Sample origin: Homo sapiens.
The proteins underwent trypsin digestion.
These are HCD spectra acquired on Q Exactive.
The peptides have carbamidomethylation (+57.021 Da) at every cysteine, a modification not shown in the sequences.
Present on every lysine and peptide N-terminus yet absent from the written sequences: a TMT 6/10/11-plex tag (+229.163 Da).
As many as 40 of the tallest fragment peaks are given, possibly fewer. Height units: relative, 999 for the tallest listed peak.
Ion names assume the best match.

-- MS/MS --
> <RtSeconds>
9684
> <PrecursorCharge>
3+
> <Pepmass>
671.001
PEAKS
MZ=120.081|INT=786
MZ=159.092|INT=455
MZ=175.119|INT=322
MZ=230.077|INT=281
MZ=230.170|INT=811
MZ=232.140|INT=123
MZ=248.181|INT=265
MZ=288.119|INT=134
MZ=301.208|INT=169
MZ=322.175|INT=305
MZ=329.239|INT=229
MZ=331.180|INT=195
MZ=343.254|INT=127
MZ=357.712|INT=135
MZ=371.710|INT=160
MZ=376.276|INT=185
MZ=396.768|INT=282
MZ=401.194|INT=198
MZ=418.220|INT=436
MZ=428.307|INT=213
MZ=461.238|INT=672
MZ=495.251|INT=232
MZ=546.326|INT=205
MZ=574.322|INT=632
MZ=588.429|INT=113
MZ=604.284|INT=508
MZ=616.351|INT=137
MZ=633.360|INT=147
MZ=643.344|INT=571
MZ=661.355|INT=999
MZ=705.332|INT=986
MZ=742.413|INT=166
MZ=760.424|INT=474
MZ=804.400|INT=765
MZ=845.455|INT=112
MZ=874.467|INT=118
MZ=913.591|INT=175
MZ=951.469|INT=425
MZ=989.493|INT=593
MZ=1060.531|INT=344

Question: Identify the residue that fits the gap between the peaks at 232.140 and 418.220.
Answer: The spacing comes out at 186.080. That corresponds to tryptophan (W), residue mass 186.079.

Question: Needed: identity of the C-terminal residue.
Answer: Arginine, written R.

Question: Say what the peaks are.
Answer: 175.12 = y1; 232.14 = y2; 418.22 = y3; 604.28 = y5; 705.33 = y6; 804.40 = y7; 951.47 = y8; 301.21 = b1; 461.24 = b2; 574.32 = b3; 661.36 = b4; 760.42 = b5; 874.47 = b6; 989.49 = b7; 1060.53 = b8; 401.19 = y3-NH3; 643.34 = b4-H2O; 742.41 = b5-H2O; 546.33 = a3; 633.36 = a4; 230.08 = internal ND; 288.12 = internal TGE; 120.08 = F immonium; 159.09 = W immonium; 230.17 = whole tag

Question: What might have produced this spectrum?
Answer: ACLSVNDAFVTGEWGR
Probability: 99%

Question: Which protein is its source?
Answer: Peroxiredoxin-5, mitochondrial (PRDX5, P30044), residues 124 to 139.